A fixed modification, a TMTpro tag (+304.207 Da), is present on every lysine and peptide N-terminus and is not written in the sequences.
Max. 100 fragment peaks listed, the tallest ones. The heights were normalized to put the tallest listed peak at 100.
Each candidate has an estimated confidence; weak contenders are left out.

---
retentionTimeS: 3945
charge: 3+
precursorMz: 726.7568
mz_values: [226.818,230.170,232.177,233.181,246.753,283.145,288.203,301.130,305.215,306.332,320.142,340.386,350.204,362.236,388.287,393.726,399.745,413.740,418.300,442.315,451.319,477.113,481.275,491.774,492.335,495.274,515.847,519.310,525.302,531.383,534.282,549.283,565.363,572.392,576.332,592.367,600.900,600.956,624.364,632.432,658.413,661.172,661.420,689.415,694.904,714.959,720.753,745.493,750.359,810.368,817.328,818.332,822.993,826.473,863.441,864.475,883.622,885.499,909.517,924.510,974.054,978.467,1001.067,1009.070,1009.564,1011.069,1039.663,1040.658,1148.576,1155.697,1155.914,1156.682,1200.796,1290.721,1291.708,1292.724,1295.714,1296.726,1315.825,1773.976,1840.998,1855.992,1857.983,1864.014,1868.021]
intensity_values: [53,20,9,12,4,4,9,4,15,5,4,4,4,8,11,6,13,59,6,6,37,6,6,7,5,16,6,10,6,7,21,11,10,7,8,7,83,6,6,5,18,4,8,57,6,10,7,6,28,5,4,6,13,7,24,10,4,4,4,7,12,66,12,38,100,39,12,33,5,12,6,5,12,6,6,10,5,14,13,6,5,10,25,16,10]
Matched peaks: 451.319 y1 +K, 883.622 y2 +K, 442.315 y2²⁺, 515.847 y3²⁺ +F, 572.392 y4²⁺ +L, 1200.796 y5 +G, 600.900 y5²⁺, 1315.825 y6 +N(deam), 658.413 y6²⁺, 714.959 y7²⁺ +L, 822.993 y9²⁺ +SE, 362.236 b1 +G, 534.282 b3 +GD, 750.359 b5 +SE, 863.441 b6 +L, 978.467 b7 +N(deam), 1148.576 b9 +GL, 864.475 b11²⁺ +FK, 720.753 prec-H2O³⁺, 305.215 whole tag
Peptide: GGDSELN(deam)GLFKK [0.99]
Formula: C79[13C]21H163N17[15N]6O29
Calculated mass: 2177.2514 Da
Error: -1.3 ppm
Species: Bdellovibrio bacteriovorus
Neutral mass: 2177.249 Da
Residues whose order the peaks leave open: G2-D3, S4-E5

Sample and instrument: Enzyme used for proteolysis: trypsin. The instrument was Orbitrap Fusion Lumos.